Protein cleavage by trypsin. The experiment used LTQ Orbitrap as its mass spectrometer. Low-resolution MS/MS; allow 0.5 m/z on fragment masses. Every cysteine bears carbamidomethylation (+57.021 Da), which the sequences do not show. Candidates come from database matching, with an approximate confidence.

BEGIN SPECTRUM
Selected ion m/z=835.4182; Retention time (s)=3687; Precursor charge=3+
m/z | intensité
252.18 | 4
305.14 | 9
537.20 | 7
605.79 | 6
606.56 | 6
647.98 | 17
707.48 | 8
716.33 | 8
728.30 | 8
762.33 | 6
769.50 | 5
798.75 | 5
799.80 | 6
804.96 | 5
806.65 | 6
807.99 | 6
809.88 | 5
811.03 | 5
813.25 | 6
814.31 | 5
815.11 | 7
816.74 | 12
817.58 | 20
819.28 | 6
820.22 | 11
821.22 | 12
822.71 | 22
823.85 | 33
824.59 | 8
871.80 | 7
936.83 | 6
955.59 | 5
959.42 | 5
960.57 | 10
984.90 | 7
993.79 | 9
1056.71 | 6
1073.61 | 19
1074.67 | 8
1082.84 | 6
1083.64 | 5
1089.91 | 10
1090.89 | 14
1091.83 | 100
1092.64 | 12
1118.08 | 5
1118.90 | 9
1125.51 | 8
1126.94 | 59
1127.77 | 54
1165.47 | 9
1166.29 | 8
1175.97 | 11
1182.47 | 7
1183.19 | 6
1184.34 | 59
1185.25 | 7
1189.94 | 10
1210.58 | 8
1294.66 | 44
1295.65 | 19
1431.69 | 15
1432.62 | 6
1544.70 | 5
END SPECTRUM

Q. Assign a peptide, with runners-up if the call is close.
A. HNAPVNEVVIHPNQGELISCDR[+6.0201] (99%)

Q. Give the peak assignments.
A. {"y19^2+": 1091.83, "y20^2+": 1126.94, "y21^2+": 1184.34, "y11": 1294.66, "y14^2+": 822.71, "y11 isotope": 1295.65, "b10": 1073.61, "y11^2+": 647.98, "y12": 1431.69, "b9": 960.57, "b3-H2O": 305.14, "y17^2+": 993.79, "y12-H2O^2+": 707.48, "y12^2+": 716.33, "b11": 1210.58, "b10 isotope": 1074.67, "y19^3+": 728.30, "y12 isotope": 1432.62, "b7": 762.33, "b10-NH3": 1056.71, "y16^2+": 936.83, "b11^2+": 605.79, "y13": 1544.70, "y6": 769.50, "y8": 955.59, "y20-H2O^2+": 1118.08, "b2": 252.18}

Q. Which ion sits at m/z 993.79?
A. m/z: 993.79 | Ion: y17^2+ | Description: the last 17 residues (NEVVIHPNQGELISCDR), charge 2+

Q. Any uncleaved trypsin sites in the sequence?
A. None.